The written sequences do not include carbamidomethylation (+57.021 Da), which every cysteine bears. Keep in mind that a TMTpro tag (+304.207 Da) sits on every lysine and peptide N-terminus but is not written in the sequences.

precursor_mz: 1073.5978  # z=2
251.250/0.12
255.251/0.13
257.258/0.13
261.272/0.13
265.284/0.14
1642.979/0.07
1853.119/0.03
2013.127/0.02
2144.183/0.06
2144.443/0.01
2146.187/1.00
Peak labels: 1642.98 [b9]; 1853.12 [b11]; 2013.13 [b12]; 2146.19 [p]
Top candidate: YLVSLGCIKPLCD, probability 85%; alternatively anything else, probability 15%
PTMs: only the fixed ones; Precursor error: -0.6 ppm; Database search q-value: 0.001; Taxon: Cricetulus griseus; Neutral mass: 2145.181 Da; Cleavage: one end was not made by the enzyme; Residues whose order the peaks leave open: Y1-K9, P10-L11

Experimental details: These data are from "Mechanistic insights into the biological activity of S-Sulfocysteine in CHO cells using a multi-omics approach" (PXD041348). Organism of origin: Cricetulus griseus. Experimental condition: run type: fraction series; strain: CHO-K1 GS; material: cells; extract: tryptic peptides, high pH reversed-phase fraction; fraction: fraction 4. The protein sample was treated with trypsin for digestion. The mass spectrometer was timsTOF Pro.